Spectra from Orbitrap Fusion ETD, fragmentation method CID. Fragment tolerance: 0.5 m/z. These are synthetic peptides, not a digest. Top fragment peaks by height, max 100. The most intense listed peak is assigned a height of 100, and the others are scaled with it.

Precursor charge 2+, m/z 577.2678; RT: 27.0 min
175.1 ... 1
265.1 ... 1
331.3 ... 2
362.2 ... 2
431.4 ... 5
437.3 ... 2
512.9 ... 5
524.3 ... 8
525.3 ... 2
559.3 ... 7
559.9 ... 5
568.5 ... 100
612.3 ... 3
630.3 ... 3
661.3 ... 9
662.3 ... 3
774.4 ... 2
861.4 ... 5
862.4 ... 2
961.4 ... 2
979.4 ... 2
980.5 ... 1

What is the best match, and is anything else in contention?
EYSLHSFDR - 0.99

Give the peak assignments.
y1 175.1 | y3 437.3 | y4 524.3 | y5 661.3 | y5 2+ 331.3 | y6 774.4 | y7 861.4 | y7 2+ 431.4 | y8 2+ 512.9 | b5 630.3 | b8 979.4 | b3-H2O 362.2 | b5-H2O 612.3 | b8-H2O 961.4 | a2 265.1 | precursor-H2O 2+ 568.5 | y4 isotope 525.3 | y5 isotope 662.3 | y7 isotope 862.4 | b8 isotope 980.5

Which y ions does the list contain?
y1, y3, y4, y5, y6, y7 and y8.

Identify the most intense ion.
mz=568.5; ion=precursor-H2O 2+; description=the whole peptide after loss of water